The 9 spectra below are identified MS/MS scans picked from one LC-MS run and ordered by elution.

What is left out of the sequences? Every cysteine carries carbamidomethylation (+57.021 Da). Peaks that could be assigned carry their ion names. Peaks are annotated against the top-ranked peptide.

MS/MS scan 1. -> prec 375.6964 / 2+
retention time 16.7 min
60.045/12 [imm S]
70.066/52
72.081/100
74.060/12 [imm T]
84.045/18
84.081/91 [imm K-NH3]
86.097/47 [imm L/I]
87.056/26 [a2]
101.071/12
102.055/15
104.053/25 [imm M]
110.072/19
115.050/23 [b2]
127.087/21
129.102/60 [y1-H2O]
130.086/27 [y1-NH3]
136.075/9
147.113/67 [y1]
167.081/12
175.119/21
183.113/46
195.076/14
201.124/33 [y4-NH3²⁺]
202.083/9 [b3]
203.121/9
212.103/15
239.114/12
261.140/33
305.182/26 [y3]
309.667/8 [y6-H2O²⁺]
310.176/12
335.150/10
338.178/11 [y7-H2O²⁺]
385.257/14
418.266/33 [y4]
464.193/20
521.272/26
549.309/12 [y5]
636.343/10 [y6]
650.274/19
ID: GGSMLGTK (very strong)
PTMs: none; Backbone bonds with an ion: 5 of 7; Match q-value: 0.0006; Species: Mus musculus; Residues the ladder does not order: G6-T7

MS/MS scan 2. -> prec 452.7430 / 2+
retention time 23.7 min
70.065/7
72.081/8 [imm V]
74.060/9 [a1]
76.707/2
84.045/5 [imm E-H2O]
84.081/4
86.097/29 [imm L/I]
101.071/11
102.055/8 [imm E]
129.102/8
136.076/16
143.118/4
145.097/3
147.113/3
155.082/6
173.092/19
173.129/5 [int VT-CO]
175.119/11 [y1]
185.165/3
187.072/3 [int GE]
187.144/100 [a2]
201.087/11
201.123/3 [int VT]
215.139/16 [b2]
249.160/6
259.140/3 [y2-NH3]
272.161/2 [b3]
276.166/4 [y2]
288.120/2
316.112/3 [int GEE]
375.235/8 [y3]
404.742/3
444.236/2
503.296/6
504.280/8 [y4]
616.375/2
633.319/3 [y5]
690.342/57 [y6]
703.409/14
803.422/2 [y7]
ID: TLGEEVTR (very strong)
PTMs: none; Backbone bonds with an ion: 7 of 7; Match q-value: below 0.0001; Species: Mus musculus; Residues the ladder does not order: none
Likely co-fragmented peptide: AESLQVTR, charge 2, m/z 452.25; its peaks: b2 201.087, b3 288.120, y4 503.296, y5 616.375, y6 703.409

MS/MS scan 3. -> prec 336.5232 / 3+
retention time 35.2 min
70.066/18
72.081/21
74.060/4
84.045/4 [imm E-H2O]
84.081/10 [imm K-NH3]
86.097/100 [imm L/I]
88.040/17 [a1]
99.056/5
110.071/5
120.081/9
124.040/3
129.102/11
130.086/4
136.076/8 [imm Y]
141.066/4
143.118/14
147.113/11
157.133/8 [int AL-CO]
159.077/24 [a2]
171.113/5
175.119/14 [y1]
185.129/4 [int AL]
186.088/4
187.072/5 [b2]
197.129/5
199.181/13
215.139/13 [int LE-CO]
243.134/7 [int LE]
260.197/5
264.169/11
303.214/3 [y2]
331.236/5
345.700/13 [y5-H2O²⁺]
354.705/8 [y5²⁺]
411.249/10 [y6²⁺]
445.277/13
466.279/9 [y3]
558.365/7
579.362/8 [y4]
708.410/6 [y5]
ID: DALEIYKR (very strong)
PTMs: none; Backbone bonds with an ion: 6 of 7; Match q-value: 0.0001; Species: Mus musculus; Residues the ladder does not order: D1-A2

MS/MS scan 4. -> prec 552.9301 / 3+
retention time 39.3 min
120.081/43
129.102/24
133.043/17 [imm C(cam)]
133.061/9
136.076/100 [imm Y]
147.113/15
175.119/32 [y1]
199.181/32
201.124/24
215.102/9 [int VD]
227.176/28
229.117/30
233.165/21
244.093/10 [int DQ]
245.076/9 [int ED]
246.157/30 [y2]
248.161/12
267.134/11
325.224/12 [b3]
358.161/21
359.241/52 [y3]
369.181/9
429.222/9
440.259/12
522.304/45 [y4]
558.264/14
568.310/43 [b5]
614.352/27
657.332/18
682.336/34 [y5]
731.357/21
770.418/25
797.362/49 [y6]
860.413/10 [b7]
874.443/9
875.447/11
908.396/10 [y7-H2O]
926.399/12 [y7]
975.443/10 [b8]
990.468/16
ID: KPVDQYEDCYLAR (very strong)
PTMs: only the fixed ones; Backbone bonds with an ion: 9 of 12; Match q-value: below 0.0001; Species: Mus musculus; Residues the ladder does not order: K1-V3, D4-Q5

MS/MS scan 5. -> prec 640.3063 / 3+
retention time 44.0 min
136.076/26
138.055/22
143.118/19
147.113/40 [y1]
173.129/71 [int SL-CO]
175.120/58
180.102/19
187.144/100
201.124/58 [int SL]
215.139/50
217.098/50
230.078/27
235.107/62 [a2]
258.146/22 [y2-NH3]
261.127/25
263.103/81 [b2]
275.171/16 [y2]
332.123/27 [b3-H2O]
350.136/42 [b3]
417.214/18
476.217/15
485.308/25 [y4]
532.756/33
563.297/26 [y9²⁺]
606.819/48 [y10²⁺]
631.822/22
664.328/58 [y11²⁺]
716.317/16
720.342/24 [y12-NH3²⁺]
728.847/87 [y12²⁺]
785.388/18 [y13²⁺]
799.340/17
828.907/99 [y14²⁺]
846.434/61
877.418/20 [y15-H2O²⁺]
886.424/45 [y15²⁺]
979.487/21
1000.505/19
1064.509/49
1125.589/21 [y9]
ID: FDSLEDSPEEREPLQK (very strong)
PTMs: none; Backbone bonds with an ion: 10 of 15; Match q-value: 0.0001; Species: Mus musculus; Residues the ladder does not order: P8-E12, P13-L14

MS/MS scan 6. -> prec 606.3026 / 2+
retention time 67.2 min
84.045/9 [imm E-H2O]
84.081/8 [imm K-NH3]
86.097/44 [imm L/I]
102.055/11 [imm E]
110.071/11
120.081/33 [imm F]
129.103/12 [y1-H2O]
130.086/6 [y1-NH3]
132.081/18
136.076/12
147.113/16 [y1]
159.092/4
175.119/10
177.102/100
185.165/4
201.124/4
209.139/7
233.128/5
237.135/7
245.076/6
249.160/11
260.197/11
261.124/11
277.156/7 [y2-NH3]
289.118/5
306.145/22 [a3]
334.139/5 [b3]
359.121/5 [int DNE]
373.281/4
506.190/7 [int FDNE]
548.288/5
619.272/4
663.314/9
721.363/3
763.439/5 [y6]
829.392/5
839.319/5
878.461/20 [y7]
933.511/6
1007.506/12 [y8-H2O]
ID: DAFDNELIFK (strong)
PTMs: none; Backbone bonds with an ion: 3 of 9; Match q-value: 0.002; Species: Mus musculus; Residues the ladder does not order: D1-F3, N5-F9

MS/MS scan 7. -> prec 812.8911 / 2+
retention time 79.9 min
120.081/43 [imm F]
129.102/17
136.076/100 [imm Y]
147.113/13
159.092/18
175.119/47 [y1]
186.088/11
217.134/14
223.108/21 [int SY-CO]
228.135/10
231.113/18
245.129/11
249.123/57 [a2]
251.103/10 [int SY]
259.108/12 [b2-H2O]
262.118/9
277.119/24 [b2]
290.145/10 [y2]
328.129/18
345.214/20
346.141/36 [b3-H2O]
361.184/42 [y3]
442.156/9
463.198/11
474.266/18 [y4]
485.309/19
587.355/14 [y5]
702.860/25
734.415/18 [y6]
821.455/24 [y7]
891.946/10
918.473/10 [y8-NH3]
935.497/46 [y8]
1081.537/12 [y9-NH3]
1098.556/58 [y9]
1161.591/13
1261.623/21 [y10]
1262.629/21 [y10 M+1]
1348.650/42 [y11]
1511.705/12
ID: EFSYYNSFLIADR (very strong)
PTMs: none; Backbone bonds with an ion: 11 of 12; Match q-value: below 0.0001; Species: Mus musculus; Residues the ladder does not order: E1-F2

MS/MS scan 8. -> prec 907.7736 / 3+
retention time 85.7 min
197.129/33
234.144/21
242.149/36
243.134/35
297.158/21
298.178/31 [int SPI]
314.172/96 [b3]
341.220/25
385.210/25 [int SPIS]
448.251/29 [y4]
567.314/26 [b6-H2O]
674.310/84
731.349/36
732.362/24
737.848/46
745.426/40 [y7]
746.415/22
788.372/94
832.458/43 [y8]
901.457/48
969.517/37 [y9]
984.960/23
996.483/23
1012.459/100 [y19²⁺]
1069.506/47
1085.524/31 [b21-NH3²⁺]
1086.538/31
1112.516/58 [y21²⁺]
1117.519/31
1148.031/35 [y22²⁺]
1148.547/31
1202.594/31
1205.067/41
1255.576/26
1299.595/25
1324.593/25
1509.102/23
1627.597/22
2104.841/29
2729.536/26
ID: ALELASLGCSSDSYANIHSPISPFGK (strong)
PTMs: only the fixed ones; Backbone bonds with an ion: 8 of 25; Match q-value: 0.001; Species: Mus musculus; Residues the ladder does not order: A1-E3, S6-L7, G8-I17, P20-S22, P23-K26

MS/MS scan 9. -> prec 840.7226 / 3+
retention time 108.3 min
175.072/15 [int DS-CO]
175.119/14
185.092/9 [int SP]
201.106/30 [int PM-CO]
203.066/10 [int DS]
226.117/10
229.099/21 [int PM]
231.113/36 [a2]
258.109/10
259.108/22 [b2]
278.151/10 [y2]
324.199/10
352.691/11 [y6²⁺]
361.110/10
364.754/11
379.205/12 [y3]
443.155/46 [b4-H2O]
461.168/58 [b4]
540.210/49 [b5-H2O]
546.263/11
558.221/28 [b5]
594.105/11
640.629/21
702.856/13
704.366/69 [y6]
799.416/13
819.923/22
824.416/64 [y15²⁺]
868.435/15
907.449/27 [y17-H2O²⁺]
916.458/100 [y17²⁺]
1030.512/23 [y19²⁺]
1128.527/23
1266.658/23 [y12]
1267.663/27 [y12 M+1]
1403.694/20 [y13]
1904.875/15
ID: (-17.03)-QFDSPMPSPFHGGSFTLPLDTMK (strong)
PTMs: cyclisation to pyroglutamate on the N-terminus; Backbone bonds with an ion: 10 of 22; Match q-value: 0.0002; Species: Mus musculus; Residues the ladder does not order: Q1-F2, D3-S4, P7-S8, P9-F10, G12-L17, P18-D20, M22-K23

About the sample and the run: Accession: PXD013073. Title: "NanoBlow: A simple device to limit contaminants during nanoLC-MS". The analysed material came from Mus musculus. Sample conditions: material: brain tryptic digest; dose: 100 ng peptide injected. Protein cleavage by trypsin. Instrument used: Q Exactive. Fragmentation used: HCD.